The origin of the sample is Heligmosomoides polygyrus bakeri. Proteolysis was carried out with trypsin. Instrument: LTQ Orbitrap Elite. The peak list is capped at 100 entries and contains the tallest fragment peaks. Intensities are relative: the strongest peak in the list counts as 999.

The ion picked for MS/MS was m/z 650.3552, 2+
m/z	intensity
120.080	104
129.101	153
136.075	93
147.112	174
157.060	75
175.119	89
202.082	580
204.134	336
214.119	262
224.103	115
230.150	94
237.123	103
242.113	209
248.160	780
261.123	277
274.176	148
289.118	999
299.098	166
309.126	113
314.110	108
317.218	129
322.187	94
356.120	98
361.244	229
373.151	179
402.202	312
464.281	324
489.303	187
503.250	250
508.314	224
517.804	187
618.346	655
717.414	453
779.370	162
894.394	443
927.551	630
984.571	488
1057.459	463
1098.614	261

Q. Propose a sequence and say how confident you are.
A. SNNGPLVETALGK [0.90]

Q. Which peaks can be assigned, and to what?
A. 147.112 y1; 204.134 y2; 317.218 y3; 489.303 y5; 618.346 y6; 717.414 y7; 927.551 y9; 464.281 y9^2+; 984.571 y10; 1098.614 y11; 202.082 b2; 373.151 b4; 129.101 y1-H2O; 299.098 b3-NH3; 356.120 b4-NH3

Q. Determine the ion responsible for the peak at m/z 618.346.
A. m/z 618.346 is y6: the last 6 residues (ETALGK), charge 1+.

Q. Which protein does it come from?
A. Carboxylic ester hydrolase (ACE-3, F6LW95), residues 21 to 33 (shared; other genes: 1).

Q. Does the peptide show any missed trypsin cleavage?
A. The peptide contains none.

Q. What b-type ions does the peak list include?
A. b2 and b4.